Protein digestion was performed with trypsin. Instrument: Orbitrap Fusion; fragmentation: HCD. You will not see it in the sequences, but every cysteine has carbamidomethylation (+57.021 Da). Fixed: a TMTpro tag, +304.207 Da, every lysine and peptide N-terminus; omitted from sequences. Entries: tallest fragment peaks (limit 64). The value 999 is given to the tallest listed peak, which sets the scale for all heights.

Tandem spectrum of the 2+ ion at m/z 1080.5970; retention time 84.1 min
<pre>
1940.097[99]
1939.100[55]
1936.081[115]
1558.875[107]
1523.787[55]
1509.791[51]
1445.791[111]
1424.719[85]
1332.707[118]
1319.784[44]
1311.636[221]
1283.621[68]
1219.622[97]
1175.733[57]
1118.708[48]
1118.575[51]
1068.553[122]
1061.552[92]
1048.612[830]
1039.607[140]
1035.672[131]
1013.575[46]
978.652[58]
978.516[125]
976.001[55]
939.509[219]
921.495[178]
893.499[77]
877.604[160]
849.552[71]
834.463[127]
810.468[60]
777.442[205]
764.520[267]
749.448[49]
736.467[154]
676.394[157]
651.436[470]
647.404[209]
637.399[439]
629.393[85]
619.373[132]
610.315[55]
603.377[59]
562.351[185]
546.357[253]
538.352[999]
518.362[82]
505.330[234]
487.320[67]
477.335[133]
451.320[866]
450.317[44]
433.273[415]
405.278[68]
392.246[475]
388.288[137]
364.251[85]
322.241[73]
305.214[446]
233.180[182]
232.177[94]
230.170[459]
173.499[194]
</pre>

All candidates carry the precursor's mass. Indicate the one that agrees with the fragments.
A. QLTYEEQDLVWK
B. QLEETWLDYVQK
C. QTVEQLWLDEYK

Answer: A

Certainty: 0.99
Ions assigned: intact tag at 305.214 | a1 at 405.278 | b1 at 433.273 | y1 at 451.320 | a2 at 518.362 | b2 at 546.357 | b3-H2O at 629.393 | y2 at 637.399 | b3 at 647.404 | y3 at 736.467 | b4 at 810.468 | y4 at 849.552 | b5-H2O at 921.495 | b5 at 939.509 | b6 at 1068.553 | b8 at 1311.636 | y8-H2O at 1332.707 | b9 at 1424.719 | b10 at 1523.787